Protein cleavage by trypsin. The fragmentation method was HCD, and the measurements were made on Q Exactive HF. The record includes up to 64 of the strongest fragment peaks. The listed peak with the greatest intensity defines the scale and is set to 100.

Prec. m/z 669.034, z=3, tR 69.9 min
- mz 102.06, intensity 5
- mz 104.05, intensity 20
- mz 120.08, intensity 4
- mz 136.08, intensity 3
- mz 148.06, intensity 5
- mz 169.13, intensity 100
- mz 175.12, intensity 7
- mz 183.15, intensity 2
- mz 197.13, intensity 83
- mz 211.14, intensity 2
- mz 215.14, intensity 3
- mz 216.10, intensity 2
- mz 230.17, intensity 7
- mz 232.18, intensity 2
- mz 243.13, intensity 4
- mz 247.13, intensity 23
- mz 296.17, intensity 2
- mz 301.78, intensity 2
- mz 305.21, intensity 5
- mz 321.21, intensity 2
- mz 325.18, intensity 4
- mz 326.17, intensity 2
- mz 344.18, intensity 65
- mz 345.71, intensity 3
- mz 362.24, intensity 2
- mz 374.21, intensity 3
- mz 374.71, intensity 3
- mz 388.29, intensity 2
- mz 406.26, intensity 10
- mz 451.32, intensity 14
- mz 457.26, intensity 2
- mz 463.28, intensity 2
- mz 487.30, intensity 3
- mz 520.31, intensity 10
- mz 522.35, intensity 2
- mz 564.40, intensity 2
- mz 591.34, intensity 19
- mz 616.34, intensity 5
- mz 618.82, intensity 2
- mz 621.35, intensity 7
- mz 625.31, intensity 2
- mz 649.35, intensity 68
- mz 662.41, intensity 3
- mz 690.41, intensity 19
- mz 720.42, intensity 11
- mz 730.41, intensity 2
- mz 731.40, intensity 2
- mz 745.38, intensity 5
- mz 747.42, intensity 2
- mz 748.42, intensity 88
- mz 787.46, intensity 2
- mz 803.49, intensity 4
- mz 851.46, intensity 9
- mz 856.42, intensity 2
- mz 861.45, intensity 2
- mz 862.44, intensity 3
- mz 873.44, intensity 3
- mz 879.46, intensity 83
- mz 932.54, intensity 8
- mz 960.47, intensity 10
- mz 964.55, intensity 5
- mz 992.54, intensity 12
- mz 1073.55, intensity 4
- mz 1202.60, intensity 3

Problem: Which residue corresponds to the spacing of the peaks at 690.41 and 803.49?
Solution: The observed gap, 113.08, agrees with the residue mass of leucine or isoleucine (L/I), 113.08.

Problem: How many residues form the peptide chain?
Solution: Length: 15 residues.

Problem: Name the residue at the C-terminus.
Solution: It is arginine (R).

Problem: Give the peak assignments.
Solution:
175.12 → y1
374.21 → y3
487.30 → y4
616.34 → y5
745.38 → y6
873.44 → y7
960.47 → y8
1073.55 → y9
1202.60 → y10
362.24 → b1
463.28 → b2
591.34 → b3
690.41 → b4
803.49 → b5
932.54 → b6
856.42 → y7-NH3
662.41 → a4
102.06 → E immonium
305.21 → cleaved tag

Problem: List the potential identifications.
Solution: [+304.2071]-GTQVLEISQEELAQR
ID confidence: firm, 99%

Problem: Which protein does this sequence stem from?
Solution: Protein REDUCED CHLOROPLAST COVERAGE 2 (REC2, F4JKH6), residues 443 to 457; it is shared, with other genes numbering 4.